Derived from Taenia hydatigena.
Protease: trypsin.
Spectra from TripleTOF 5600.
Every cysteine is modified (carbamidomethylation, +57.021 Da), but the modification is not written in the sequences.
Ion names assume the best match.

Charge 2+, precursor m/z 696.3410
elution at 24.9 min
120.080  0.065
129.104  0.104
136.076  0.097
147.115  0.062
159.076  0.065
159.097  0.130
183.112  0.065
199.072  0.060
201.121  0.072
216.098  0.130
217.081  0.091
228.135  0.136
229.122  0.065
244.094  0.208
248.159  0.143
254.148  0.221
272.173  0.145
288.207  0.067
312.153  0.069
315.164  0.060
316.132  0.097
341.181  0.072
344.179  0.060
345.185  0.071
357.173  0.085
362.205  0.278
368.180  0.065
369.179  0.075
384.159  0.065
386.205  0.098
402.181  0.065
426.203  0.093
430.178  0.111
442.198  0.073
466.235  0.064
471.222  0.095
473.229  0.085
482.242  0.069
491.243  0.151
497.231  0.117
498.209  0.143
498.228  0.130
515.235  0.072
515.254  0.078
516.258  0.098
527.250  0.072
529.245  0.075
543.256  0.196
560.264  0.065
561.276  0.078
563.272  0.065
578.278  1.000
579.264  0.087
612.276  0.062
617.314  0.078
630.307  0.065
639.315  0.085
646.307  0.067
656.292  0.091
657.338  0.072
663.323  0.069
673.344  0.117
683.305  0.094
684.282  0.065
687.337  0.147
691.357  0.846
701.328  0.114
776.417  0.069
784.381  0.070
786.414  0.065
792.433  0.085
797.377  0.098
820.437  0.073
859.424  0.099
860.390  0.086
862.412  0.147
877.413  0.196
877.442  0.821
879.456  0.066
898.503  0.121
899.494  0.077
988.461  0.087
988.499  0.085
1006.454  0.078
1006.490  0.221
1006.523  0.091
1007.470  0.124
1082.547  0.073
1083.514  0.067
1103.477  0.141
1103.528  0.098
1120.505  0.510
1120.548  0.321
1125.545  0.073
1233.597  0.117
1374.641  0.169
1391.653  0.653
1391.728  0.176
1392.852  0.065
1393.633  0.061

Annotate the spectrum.
147.115 y1 +K
248.159 y2 +T
362.205 y3 +N
491.243 y4 +E
578.278 y5 +S
691.357 y6 +I
877.442 y7 +W
1006.490 y8 +E
1120.548 y9 +N
1233.597 y10 +I
617.314 y10++
159.076 b2 +AS
386.205 b4 +IN
515.254 b5 +E
701.328 b6 +W
129.104 y1-H2O
473.229 y4-H2O
560.264 y5-H2O
673.344 y6-H2O
859.424 y7-H2O
988.461 y8-H2O
254.148 b3-H2O
369.179 b4-NH3
497.231 b5-H2O
498.228 b5-NH3
683.305 b6-H2O
797.377 b7-NH3
687.337 prec-H2O++
199.072 SE-H2O internal
216.098 NT internal
217.081 SE internal
228.135 IN internal
244.094 NE internal
316.132 EW internal
543.256 INEW internal

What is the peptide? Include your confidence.
ASINEWISENTK [confident]

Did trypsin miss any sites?
No missed sites.

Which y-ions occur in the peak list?
y1, y2, y3, y4, y5, y6, y7, y8, y9 and y10.

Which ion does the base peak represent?
m/z 578.278 is due to y5, that is, the last 5 residues (SENTK), charge 1+.

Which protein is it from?
SERPIN domain-containing protein (TASK_LOCUS2220, A0A0R3VXS5, Taenia asiatica), residues 132 to 143; number of other genes with the same peptide: 1.